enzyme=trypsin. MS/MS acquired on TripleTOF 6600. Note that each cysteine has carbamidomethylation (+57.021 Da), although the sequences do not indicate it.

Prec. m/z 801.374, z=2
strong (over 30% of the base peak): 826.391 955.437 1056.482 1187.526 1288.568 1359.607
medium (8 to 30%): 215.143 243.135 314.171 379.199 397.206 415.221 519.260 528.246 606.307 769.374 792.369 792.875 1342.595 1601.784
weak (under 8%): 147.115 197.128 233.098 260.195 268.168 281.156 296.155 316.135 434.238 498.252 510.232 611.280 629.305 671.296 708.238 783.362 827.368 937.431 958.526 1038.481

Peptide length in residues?
The peptide is 15 residues long.

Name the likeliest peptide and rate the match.
ELATMTEGYSGSDLK (very strong, 99%)

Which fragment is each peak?
147.115 y1
215.143 a2
243.135 b2
260.195 y2
296.155 b3-H2O
314.171 b3
397.206 b4-H2O
415.221 b4
528.246 b5-H2O
606.307 y6
629.305 b6-H2O
671.296 y13-H2O(2+)
769.374 y7
792.369 precursor-H2O(2+)
826.391 y8
937.431 y9-H2O
955.437 y9
1038.481 y10-H2O
1056.482 y10
1187.526 y11
1288.568 y12
1342.595 y13-NH3
1359.607 y13

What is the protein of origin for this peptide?
Spastin like (CEY00_Acc28808, A0A2R6PHW5), residues 714 to 728 (other genes whose proteins hold it: 1).